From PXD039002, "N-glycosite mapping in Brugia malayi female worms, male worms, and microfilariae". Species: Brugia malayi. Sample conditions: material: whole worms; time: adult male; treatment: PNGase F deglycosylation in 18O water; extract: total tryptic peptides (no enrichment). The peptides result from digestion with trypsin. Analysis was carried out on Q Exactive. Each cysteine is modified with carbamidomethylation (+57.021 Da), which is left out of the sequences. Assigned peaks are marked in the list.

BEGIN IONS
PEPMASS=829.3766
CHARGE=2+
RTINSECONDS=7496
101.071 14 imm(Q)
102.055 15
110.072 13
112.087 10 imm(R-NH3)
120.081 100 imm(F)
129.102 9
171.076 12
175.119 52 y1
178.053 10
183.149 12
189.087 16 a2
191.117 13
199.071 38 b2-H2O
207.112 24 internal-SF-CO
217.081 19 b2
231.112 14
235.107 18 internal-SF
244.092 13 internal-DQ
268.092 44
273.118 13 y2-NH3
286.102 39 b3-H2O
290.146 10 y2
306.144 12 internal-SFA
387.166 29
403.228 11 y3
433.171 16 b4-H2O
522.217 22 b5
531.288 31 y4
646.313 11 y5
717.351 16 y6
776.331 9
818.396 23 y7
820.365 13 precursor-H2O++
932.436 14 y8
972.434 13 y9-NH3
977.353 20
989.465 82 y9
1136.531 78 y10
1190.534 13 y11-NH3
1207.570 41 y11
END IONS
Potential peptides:
  DTSFAFGNTADQLDR, 0.99
Molecular formula: C70H104N20O27
Calculated monoisotopic mass: 1656.7380 Da
Explained intensity: 79%
Backbone bonds with an ion: 12 of 14
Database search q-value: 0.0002
Protein's organism: Brugia malayi
Neutral mass: 1656.739 Da